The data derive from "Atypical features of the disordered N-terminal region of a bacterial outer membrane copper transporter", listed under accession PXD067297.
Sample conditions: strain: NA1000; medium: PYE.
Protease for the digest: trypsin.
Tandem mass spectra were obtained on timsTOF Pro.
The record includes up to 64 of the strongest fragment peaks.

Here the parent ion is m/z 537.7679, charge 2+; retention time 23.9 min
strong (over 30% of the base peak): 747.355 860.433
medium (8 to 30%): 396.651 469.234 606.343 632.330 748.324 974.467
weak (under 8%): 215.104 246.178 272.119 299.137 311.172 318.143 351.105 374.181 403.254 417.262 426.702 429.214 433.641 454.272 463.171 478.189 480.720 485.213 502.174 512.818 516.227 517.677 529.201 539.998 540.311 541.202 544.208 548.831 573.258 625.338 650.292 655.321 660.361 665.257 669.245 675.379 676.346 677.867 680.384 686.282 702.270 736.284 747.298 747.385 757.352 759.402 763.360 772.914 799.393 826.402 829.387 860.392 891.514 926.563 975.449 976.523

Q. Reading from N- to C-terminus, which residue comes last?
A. Lysine (K)

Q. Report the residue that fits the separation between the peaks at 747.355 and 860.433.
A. That is a gap of 113.078, so it matches leucine or isoleucine (L/I) (residue mass 113.084).

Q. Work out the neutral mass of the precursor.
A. 1073.521 Da; that is (m/z − 1.00728) times 2.

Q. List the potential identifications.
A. VDIN(deam)DDGVVK - 0.90

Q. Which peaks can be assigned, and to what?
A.
* 215.104 = b2
* 246.178 = y2
* 374.181 = y7^2
* 632.330 = y6
* 747.355 = y7
* 860.433 = y8
* 975.449 = y9

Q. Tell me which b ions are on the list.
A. b2.